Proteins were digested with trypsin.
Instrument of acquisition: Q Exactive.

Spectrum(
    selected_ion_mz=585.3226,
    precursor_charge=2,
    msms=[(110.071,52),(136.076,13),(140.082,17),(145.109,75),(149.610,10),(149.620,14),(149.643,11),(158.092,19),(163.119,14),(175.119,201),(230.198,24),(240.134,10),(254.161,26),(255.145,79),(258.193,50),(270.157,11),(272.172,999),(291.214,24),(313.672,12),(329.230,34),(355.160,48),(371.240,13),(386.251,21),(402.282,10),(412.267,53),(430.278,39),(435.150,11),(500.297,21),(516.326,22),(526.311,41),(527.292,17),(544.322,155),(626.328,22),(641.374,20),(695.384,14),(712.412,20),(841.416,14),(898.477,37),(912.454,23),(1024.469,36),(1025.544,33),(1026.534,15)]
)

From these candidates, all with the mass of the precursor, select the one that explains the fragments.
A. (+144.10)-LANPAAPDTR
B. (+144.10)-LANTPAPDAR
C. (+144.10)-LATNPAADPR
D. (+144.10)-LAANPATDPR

Best fit: C
Match counts for b and y ions: 5 for A, 10 for B, 12 for C and 7 for D.

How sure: 99%
Marked peaks: y1 (175.119), y2 (272.172), y6 (626.328), y8 (841.416), y9 (912.454), b1 (258.193), b2 (329.230), b3 (430.278), b4 (544.322), b5 (641.374), b6 (712.412), b8 (898.477), y1-NH3 (158.092), y2-H2O (254.161), y2-NH3 (255.145), b3-H2O (412.267), b4-H2O (526.311), b4-NH3 (527.292), b6-NH3 (695.384), a1 (230.198), a3 (402.282), a4 (516.326), internal PAA (240.134), internal PAAD (355.160), intact tag (145.109)